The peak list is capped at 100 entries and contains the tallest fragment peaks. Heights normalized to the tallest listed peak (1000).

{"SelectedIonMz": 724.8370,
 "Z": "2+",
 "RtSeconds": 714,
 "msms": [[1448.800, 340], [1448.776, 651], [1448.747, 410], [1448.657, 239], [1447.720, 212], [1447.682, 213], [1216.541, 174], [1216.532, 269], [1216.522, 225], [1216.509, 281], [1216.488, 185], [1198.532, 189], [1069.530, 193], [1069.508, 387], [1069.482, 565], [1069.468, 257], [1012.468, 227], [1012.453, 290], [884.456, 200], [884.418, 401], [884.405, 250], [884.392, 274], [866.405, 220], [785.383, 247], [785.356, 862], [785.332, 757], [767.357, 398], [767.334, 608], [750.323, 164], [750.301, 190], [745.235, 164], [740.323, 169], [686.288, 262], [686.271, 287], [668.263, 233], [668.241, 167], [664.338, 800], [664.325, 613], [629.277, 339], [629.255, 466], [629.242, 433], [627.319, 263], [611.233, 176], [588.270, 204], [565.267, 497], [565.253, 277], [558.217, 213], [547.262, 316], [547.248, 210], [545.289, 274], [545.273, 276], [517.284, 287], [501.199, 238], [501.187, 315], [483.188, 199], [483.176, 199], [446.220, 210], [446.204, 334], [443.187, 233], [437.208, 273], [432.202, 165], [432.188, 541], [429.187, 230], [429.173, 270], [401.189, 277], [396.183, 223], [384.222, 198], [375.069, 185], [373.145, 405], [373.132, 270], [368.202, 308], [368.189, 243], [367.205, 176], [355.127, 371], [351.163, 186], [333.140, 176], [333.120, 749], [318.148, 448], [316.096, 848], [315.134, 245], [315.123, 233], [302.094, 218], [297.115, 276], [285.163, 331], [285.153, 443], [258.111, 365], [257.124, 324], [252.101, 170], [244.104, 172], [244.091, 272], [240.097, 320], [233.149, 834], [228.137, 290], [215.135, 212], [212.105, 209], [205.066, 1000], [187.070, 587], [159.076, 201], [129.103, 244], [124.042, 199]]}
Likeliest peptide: ADADQQGVVQGM[+15.9949]IT (99%)
Mods: oxidation on M12
Monoisotopic mass: 1447.6613 Da
Mass error: -1.3 ppm
Bond coverage: 11 of 13
Measured neutral mass: 1447.659 Da
Order not shown by the fragments: A1-D2, I13-T14
Fragment assignments:
m/z 233.149: y2
m/z 664.338: y6
m/z 785.332: b8
m/z 333.120: int QGM[+15.9949]
m/z 767.334: b8-H2O
m/z 187.070: b2
m/z 1069.482: b11
m/z 432.188: int VQGM[+15.9949]
m/z 565.267: y5
m/z 629.255: b6
m/z 318.148: int GM[+15.9949]I
m/z 285.153: int QGV
m/z 355.127: b4-H2O
m/z 258.111: b3
m/z 446.204: int QGM[+15.9949]I
m/z 240.097: b3-H2O
m/z 686.271: b7
m/z 437.208: y4
m/z 373.132: b4
m/z 429.173: int DQQG
m/z 884.405: b9
m/z 1448.657: prec
m/z 501.199: b5
m/z 443.187: int ADQQ
m/z 668.263: b7-H2O
m/z 1012.468: b10
m/z 1216.522: b12
m/z 866.405: b9-H2O
m/z 215.135: y2-H2O
m/z 547.248: y5-H2O
m/z 159.076: a2
m/z 483.188: b5-H2O
m/z 384.222: int QGVV
m/z 1198.532: b12-H2O
m/z 611.233: b6-H2O

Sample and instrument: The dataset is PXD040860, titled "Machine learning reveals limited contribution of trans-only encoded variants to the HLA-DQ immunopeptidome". Sample source (organism): Homo sapiens. The sample: run type: fraction series; strain: IHW09090; material: HLA-homozygous B lymphoblastoid cells; medium: RPMI with 15% fetal bovine serum and sodium pyruvate; extract: HLA-DQ-bound peptides (SPVL3 antibody affinity eluate); fraction: RP-HPLC fraction 20. Digestion: none; peptides measured without protease treatment. MS instrument: TripleTOF 5600.